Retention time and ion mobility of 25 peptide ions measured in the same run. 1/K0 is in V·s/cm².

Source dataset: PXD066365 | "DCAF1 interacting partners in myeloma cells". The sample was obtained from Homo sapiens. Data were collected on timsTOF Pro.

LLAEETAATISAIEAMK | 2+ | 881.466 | 103.7 min | 1.100
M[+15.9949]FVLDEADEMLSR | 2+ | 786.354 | 93.8 min | 1.011
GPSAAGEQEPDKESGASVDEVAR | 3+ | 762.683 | 44.8 min | 0.890
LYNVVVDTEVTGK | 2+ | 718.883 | 70.9 min | 0.986
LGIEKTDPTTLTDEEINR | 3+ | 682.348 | 69.8 min | 0.826
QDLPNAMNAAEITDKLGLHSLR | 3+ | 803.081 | 92.9 min | 1.020
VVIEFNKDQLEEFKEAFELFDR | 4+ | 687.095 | 110.2 min | 0.961
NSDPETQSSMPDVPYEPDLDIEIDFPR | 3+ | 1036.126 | 107.6 min | 1.003
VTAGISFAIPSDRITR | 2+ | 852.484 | 115.5 min | 1.097
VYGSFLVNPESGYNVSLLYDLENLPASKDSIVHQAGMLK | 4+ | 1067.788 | 110.3 min | 1.149
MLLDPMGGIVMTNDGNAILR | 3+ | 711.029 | 105.9 min | 0.964
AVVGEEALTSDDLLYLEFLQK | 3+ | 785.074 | 110.9 min | 0.985
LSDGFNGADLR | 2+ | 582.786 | 58.3 min | 0.880
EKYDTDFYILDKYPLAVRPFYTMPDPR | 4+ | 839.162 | 102.4 min | 1.037
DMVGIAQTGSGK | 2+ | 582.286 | 47.8 min | 0.866
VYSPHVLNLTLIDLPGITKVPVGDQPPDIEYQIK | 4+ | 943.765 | 107.2 min | 1.005
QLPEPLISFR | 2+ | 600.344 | 89.8 min | 0.897
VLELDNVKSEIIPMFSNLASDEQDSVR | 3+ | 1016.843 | 107.7 min | 1.012
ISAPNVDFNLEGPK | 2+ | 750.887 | 83.0 min | 0.987
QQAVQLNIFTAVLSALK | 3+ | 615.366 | 117.7 min | 0.892
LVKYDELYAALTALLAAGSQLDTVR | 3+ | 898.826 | 118.7 min | 1.151
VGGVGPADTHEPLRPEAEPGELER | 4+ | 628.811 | 60.5 min | 0.888
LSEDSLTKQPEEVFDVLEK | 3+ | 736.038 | 94.6 min | 0.888
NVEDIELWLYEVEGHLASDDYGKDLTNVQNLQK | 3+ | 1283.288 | 113.0 min | 1.257
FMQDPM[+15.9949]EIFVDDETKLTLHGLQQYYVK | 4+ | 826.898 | 109.9 min | 1.049